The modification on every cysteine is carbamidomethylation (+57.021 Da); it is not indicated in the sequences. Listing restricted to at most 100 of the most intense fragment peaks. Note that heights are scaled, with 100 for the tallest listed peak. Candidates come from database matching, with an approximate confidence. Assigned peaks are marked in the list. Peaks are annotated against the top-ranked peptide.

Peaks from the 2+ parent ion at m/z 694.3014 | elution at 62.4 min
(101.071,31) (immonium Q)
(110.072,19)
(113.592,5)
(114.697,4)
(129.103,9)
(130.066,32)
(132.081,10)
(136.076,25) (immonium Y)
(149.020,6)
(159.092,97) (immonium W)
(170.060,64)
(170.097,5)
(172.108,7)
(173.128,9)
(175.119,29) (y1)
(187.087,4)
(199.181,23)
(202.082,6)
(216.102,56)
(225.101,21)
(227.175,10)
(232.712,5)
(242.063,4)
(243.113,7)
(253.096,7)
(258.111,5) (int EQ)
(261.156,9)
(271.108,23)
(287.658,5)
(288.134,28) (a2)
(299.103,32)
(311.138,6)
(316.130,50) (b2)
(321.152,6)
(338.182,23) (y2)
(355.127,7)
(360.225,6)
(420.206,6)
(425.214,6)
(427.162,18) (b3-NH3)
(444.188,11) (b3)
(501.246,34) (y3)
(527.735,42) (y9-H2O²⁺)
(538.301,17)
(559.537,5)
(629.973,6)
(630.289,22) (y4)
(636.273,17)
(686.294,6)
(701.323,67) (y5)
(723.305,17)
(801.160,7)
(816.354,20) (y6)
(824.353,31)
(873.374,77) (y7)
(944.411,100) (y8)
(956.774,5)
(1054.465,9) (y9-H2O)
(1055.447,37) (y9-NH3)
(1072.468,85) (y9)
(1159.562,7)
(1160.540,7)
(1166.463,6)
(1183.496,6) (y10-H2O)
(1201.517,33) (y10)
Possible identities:
* WEQAGDAEYYR - 0.99
Mods: none
Elemental formula: C62H82N16O21
Mass error: +3.0 ppm
Matched intensity: 61%
Cleavages seen: 10 of 10
Observed mass: 1386.588 Da

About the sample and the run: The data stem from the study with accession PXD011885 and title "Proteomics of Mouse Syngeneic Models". Derived from Mus musculus. Conditions of this sample: strain: EMT6; tumor type: breast cancer; extract: membrane-enriched fraction. Peptides were generated by digestion with trypsin. MS2 spectra: HCD, acquired on Q Exactive.